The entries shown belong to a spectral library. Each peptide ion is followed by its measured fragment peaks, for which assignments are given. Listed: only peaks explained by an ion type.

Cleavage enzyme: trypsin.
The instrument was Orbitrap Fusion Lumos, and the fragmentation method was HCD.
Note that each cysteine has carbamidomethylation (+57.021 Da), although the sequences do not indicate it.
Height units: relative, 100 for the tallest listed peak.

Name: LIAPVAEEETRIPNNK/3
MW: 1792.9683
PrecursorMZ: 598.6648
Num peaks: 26
129.1021 5 y1-H2O
169.0972 6 internal AP
169.1339 10 internal PV-CO
197.1292 6 internal PV
199.1813 63 a2
227.1763 46 b2
268.1669 8 internal APV
298.2138 11 b3
472.2528 21 y4
499.5970 44 y13+++
523.2759 14 y14+++
615.3087 5 y10++
650.8361 34 y11++
700.3672 19 y12++
740.3803 6 y13-NH3++
748.8920 99 y13++
775.4059 5 y14-H2O++
775.9022 8 y14-NH3++
784.4106 100 y14++
840.9509 6 y15++
842.4891 5 y7
971.5251 6 y8
1100.5608 9 y9
1229.6151 8 y10
1300.6559 16 y11
1399.7197 4 y12
Est. probability: 99%

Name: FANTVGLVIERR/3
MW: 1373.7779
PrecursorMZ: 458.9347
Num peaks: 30
120.0813 73 immonium F
166.1128 1 y2++
173.1285 6 internal TV-CO
175.1199 8 y1
188.1023 2 internal NT-CO
191.1185 33 a2
198.0873 2 internal NT-H2O
201.1227 3 internal TV
216.0977 4 internal NT
219.1137 15 b2
287.1357 2 internal ANT
331.2211 9 y2
333.1558 2 b3
416.1958 2 b4-H2O
421.7655 15 y7++
471.3000 18 y8++
512.8203 2 y9-H2O++
521.8242 24 y9++
569.8385 10 y10-H2O++
570.3334 18 y10-NH3++
578.8454 100 y10++
605.3590 6 y11-H2O++
605.8532 20 y11-NH3++
614.3638 66 y11++
655.3875 5 y5-NH3
672.4173 1 y5
768.4697 2 y6-NH3
825.4983 10 y7-NH3
842.5276 3 y7
924.5690 4 y8-NH3
Est. probability: 99%

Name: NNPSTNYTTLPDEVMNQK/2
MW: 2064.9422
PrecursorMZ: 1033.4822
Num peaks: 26
212.0679 4 b2-NH3
229.0930 11 b2
326.1467 6 b3
389.2152 7 y3
496.2166 4 b5-H2O
520.2565 14 y4
563.2482 5 internal PSTNY
619.3276 4 y5
628.2661 3 b6
748.3616 7 y6
774.3026 7 b7-NH3
791.3408 5 b7
910.4310 6 y16-H2O++
910.9303 9 y16-NH3++
919.4410 32 y16++
919.9385 41 y16++ M+1
943.4291 5 y8-NH3
960.4495 100 y8
1073.5273 19 y9
1088.5137 5 b10-H2O
1089.4899 7 b10-NH3
1174.5753 22 y10
1275.6271 32 y11
1438.6925 14 y12
1552.7261 14 y13
1653.7837 5 y14
Est. probability: 99%

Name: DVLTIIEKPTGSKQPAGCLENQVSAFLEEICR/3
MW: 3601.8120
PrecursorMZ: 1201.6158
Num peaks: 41
187.1084 9 a2
215.1035 16 b2
328.1876 15 b3
335.1537 10 y2
411.2251 40 b4-H2O
429.2363 34 b4
448.2352 10 y3
524.3107 72 b5-H2O
542.3218 29 b5
577.2784 14 y4
637.3955 10 b6-H2O
655.4075 29 b6
706.3225 18 y5
755.9339 14 b14++
766.4390 12 b7-H2O
784.4517 22 b7
819.4064 24 y6
966.4725 31 y7
1037.5137 23 y8
1046.9988 59 y18++
1069.5634 17 b20++
1124.5468 87 y9
1126.5735 21 b21++
1130.2567 18 y30+++
1190.6101 22 b22++
1195.6199 20 p-H2O+++
1195.9493 70 p-NH3+++
1223.6090 41 y10
1240.1630 18 b23++
1337.6317 9 y24-NH3++
1346.1576 100 y24++
1351.6815 14 y11
1382.7922 13 b13
1410.2068 31 y25++
1465.7164 31 y12
1474.7266 34 y26++
1492.8348 10 b14-H2O
1510.8531 28 b14
1531.2692 40 y27++
1587.8090 11 y28++
1594.7784 15 y13
Est. probability: 99%

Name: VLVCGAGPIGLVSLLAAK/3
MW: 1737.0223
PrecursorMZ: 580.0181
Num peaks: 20
143.1175 11 internal IG-CO
171.1131 7 internal IG
185.1646 23 a2
213.1599 31 b2
218.1498 13 y2
289.1878 19 y3
312.2276 7 b3
351.2335 10 y7++
515.3575 25 y5
600.3213 10 b6
602.3875 100 y6
657.3381 58 b7
701.4565 88 y7
814.5424 21 y8
867.4838 10 b9
871.5669 86 y9
924.5038 51 b10
984.6335 12 y10
1037.5897 9 b11
1138.7150 11 y12
Est. probability: 99%

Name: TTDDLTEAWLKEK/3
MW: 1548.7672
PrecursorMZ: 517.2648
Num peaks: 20
129.1024 25 y1-H2O
130.0871 44 y1-NH3
147.1127 26 y1
159.0925 15 immonium W
175.1080 41 a2
203.1031 31 b2
231.0605 17 internal DD
276.1555 16 y2
332.1091 20 internal TDD
404.2531 22 y3
502.7760 21 y8++
559.3223 32 y9++
616.8346 23 y10++
674.3441 100 y11++
703.4198 40 y5
715.8663 12 y12-H2O++
724.8716 46 y12++
774.4466 46 y6
903.5032 42 y7
1004.5489 63 y8
Est. probability: 99%